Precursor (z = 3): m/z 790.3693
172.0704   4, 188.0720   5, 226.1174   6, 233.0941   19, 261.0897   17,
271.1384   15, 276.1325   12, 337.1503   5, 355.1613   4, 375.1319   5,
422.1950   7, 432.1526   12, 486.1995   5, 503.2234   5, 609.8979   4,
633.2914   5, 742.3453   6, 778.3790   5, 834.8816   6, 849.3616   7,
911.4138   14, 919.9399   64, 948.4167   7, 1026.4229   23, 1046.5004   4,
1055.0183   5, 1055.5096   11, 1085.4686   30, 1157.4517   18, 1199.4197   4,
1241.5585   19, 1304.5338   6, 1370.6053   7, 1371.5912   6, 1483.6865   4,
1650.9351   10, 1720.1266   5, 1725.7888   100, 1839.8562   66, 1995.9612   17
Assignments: 948.42 -> y8, 1085.47 -> y9 +H, 1241.56 -> y11 +GV, 1370.61 -> y12 +E, 1483.69 -> y13 +L, 742.35 -> y13^2+, 834.88 -> y15^2+ +NA, 1725.79 -> y16 +G, 919.94 -> y17^2+ +L, 1055.02 -> y20^2+ +NGV, 261.09 -> b2 +ME, 375.13 -> b3 +N, 432.15 -> b4 +G, 911.41 -> y17-17^2+, 1046.50 -> y20-17^2+, 233.09 -> a2, 172.07 -> int. NG, 271.14 -> int. NGV
Sequence: MENGVLGNALEGVHVEEEEGEK (99%)
Monoisotopic mass: 2368.0853 Da | Precursor mass error: +0.3 ppm | Explained intensity: 59% | Protein's organism: Homo sapiens | Residues the ladder does not order: M1-E2, N8-A9, G12-V13, V15-K22

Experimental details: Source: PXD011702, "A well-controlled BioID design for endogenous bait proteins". The origin of the sample is Homo sapiens. Sample conditions: strain: HCT116; material: cells; treatment: doxorubicin and biotin; dose: doxorubicin 1 µM; biotin 50 µM; time: 24 h; medium: McCoy's 5A with dialyzed FBS; extract: streptavidin enrichment of biotinylated proteins. Digestion was done with trypsin. The data come from Q Exactive. Where isotope peaks gave a fragment's charge, it was converted to its singly charged m/z.